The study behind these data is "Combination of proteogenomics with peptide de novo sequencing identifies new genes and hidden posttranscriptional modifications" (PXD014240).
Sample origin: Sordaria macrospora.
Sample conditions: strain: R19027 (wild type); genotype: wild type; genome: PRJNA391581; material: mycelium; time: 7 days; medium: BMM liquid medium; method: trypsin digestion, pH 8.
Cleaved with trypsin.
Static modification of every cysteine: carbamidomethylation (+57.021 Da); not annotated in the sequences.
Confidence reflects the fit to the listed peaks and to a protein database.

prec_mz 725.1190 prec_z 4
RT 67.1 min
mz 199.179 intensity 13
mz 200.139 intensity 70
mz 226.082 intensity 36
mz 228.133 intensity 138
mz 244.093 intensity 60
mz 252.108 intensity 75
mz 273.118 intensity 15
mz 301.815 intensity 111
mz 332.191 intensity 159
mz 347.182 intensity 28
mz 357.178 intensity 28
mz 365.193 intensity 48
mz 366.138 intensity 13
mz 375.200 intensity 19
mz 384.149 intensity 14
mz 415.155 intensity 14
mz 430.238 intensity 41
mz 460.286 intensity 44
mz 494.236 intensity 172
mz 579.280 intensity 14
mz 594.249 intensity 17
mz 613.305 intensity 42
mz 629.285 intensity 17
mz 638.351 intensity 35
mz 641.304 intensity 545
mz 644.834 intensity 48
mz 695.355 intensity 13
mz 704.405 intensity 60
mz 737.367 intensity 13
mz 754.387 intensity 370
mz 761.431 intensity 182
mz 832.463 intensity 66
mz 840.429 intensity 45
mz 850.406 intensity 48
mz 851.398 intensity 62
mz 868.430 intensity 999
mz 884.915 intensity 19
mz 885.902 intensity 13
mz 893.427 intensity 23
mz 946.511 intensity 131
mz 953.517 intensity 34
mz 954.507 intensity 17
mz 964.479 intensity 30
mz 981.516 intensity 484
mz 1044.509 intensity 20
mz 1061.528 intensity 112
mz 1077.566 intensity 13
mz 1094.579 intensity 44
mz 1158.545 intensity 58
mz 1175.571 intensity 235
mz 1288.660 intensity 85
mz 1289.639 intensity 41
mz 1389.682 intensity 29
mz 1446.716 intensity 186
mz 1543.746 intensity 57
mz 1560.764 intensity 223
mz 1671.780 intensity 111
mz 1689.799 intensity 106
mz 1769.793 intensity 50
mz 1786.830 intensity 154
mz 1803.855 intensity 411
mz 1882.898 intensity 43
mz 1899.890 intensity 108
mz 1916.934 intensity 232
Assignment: HNLEFINILNENGTLNDNAGPFKGQK (99%)
Formula: C127H197N37O41; Calculated monoisotopic mass: 2896.4468 Da; Precursor error: +0.0 ppm; Backbone bonds with an ion: 21 of 25; Organism: Sordaria macrospora; Measured neutral mass: 2896.447 Da; Order not shown by the fragments: H1-N2, P21-F22, G24-K26
Assigned peaks:
m/z 200.14: internal-NL-CO
m/z 226.08: internal-NE-H2O
m/z 228.13: internal-NL
m/z 244.09: internal-NE
m/z 252.11: b2
m/z 273.12: internal-NGT
m/z 332.19: y3
m/z 347.18: b3-H2O
m/z 357.18: internal-NLE
m/z 365.19: b3
m/z 375.20: internal-FIN
m/z 415.16: internal-NENG
m/z 460.29: y4
m/z 494.24: b4
m/z 579.28: y11-H2O++
m/z 613.31: a5
m/z 641.30: b5
m/z 644.83: y12++
m/z 695.36: y13++
m/z 704.41: y6
m/z 737.37: b6-NH3
m/z 754.39: b6
m/z 761.43: y7
m/z 832.46: y8
m/z 840.43: a7
m/z 850.41: b7-H2O
m/z 851.40: b7-NH3
m/z 868.43: b7
m/z 893.43: y17-H2O++
m/z 946.51: y9
m/z 953.52: a8
m/z 964.48: b8-NH3
m/z 981.52: b8
m/z 1044.51: y10-NH3
m/z 1061.53: y10
m/z 1077.57: b9-NH3
m/z 1094.58: b9
m/z 1158.55: y11-NH3
m/z 1175.57: y11
m/z 1288.66: y12
m/z 1446.72: y14
m/z 1543.75: y15-NH3
m/z 1560.76: y15
m/z 1671.78: y16-H2O
m/z 1689.80: y16
m/z 1786.83: y17-NH3
m/z 1803.86: y17
m/z 1899.89: y18-NH3
m/z 1916.93: y18